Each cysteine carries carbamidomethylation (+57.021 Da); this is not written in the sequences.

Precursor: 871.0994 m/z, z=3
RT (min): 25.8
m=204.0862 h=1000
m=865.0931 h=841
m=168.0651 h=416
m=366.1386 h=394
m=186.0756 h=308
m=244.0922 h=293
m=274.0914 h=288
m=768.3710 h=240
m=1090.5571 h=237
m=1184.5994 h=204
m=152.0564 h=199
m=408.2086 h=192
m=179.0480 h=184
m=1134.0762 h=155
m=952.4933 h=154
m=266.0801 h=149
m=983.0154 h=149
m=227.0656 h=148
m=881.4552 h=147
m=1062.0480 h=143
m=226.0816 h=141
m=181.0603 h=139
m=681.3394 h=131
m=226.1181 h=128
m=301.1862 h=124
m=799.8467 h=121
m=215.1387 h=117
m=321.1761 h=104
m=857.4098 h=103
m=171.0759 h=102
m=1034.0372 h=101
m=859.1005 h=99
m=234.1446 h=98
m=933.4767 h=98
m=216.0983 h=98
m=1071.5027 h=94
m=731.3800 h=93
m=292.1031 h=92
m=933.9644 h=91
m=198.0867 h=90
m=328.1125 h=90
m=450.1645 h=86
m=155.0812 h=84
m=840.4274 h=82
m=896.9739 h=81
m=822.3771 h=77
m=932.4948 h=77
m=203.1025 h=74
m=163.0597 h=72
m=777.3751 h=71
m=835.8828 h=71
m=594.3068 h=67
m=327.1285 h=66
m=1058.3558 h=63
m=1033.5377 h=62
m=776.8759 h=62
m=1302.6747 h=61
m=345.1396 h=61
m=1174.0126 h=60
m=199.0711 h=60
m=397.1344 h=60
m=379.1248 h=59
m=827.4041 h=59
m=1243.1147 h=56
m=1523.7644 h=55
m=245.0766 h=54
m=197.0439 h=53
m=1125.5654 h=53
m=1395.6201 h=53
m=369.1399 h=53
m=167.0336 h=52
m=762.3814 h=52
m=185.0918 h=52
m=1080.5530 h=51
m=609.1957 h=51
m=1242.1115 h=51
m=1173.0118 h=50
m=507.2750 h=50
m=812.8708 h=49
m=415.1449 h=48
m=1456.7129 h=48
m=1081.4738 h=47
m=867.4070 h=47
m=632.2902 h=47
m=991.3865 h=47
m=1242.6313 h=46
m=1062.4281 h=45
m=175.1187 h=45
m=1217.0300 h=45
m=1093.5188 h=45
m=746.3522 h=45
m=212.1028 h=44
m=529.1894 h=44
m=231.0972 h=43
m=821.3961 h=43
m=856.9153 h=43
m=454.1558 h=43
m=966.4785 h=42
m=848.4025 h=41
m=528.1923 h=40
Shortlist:
- QDTSGGTTALRPSASTQALSSSVSSSK (99%)
Elemental formula: C104H179N33O45
Intensity explained: 44%
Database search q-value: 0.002
Order not shown by the fragments: P12-T16, S26-K27
Annotated peaks:
ion	m/z
p-18^3+	865.0931
b2	244.0922
y8	768.3710
y23^2+	1090.5571
y25^2+	1184.5994
y4	408.2086
y24^2+	1134.0762
y10	952.4933
y20^2+	983.0154
b2-17	227.0656
y9	881.4552
y22^2+	1062.0480
b2-18	226.0816
y7	681.3394
y3	321.1761
b18-17^2+	857.4098
y21^2+ iso1	1034.0372
y2	234.1446
a2	216.0983
b11-17	1071.5027
b3-17	328.1125
y17^2+	840.4274
y18^2+	896.9739
y19^2+	932.4948
int. TT	203.1025
y6	594.3068
b3-18	327.1285
y21^2+	1033.5377
b3	345.1396
y16	1523.7644
y24-17^2+	1125.5654
y16^2+	762.3814
int. PS	185.0918
y11	1080.5530
y26^2+	1242.1115
y5	507.2750
b4-17	415.1449
b6-17	529.1894
b17-18^2+	821.3961
b18-18^2+	856.9153

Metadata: Digested with trypsin. Fragmentation type: HCD.